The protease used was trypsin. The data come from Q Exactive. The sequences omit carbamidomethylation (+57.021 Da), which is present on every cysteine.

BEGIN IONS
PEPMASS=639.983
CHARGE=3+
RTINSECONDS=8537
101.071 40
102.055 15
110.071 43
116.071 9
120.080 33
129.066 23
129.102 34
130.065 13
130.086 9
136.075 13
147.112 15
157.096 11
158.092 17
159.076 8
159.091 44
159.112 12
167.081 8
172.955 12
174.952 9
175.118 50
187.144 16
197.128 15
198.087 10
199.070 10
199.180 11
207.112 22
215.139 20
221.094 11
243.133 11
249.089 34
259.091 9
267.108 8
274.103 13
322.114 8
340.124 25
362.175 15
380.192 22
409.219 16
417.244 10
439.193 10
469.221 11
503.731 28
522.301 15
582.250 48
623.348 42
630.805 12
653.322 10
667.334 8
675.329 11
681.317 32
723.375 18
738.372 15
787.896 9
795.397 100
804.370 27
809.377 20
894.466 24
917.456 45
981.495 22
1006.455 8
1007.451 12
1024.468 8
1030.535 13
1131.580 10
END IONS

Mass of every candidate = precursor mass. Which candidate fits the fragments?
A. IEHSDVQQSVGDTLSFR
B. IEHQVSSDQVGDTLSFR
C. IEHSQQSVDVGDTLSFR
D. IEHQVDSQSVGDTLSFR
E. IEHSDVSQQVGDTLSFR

Answer: A

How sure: 0.99
Assignments: imm. Q (101.071), imm. E (102.055), imm. H (110.071), imm. F (120.080), int(VG-CO) (129.102), int(VG) (157.096), y1-NH3 (158.092), y1 (175.118), a2 (215.139), b2 (243.133), int(EH) (267.108), int(GDT) (274.103), int(HSD-H2O) (322.114), int(HSD) (340.124), b3 (380.192), y3 (409.219), int(HSDV) (439.193), b8^2+ (469.221), b9-H2O^2+ (503.731), y4 (522.301), b5 (582.250), y5 (623.348), a6 (653.322), b6 (681.317), y6 (738.372), y7 (795.397), b7 (809.377), y8 (894.466), y9 (981.495), b9-H2O (1006.455), b9 (1024.468)
Probable co-eluting peptide: M[Oxidation]TLLEEELER, 2+, precursor 639.82. Ions: b2 (249.089), b3 (362.175), y3 (417.244), y5 (675.329), y6 (804.370), y7 (917.456), y8 (1030.535), y9 (1131.580)